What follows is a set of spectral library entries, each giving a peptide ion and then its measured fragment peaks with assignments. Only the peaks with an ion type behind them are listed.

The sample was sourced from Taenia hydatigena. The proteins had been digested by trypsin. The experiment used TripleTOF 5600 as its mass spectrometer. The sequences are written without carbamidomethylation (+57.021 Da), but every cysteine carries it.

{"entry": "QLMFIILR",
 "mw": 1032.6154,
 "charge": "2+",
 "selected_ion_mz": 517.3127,
 "mzs": [175.120,224.142,242.153,271.177,288.204,355.184,356.166,373.188,384.255,392.203,401.288,503.238,514.371,615.334,616.318,661.438,729.412,792.489,905.559],
 "intensities": [18,19,17,14,29,8,38,10,6,17,68,26,75,10,8,100,10,63,22],
 "label": ["y1","b2-H2O","b2","y2-NH3","y2","b3-H2O","b3-NH3","b3","y3-NH3","internal LMF","y3","b4-NH3","y4","b5-H2O","b5-NH3","y5","b6-NH3","y6","y7"]}
Conf.: 99%

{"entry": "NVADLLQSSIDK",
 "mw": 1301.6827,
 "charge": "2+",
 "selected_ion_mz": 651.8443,
 "mzs": [186.123,214.120,262.140,285.157,286.138,300.156,549.295,643.336,790.433,903.512,1018.533,1089.571],
 "intensities": [58,58,25,14,38,15,29,26,39,23,32,100],
 "label": ["a2","b2","y2","b3","internal VAD","internal ADL","y5","precursor-NH3++","y7","y8","y9","y10"]}
Conf.: 99%

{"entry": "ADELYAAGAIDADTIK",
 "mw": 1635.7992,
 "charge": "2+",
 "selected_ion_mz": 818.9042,
 "mzs": [136.077,187.073,207.113,235.105,245.074,277.156,288.115,316.115,358.163,361.244,429.198,476.264,547.306,592.270,663.298,775.411,810.404,846.462,885.470,903.467,974.503,1045.561,1208.621,1321.692],
 "intensities": [19,38,9,11,21,11,11,73,32,11,21,21,46,15,16,21,11,20,9,100,55,71,29,15],
 "label": ["imm. Y","b2","internal YA-CO","internal YA","internal DE","internal LY","a3","b3","internal DEL","y3","b4","y4","y5","b5","b6","y7","precursor-NH3++","y8","y9-H2O","y9","y10","y11","y12","y13"]}
Conf.: 99%

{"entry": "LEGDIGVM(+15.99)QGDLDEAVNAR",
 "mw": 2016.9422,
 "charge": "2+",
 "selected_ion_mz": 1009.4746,
 "mzs": [215.137,243.136,246.154,284.084,302.098,304.129,360.199,415.188,459.266,530.309,567.268,659.341,684.349,774.364,887.443,1002.478,1170.547,1187.582,1426.677,1490.682],
 "intensities": [28,58,35,26,32,26,63,74,39,58,37,100,31,53,96,52,34,44,53,89],
 "label": ["a2","b2","y2","internal EGD-H2O","internal EGD","internal GVM(+15.99)","y3","b4","y4","y5","b6-H2O","y6","b7","y7","y8","y9","y11-NH3","y11","y14-CH4SO","y14"]}
Conf.: 99%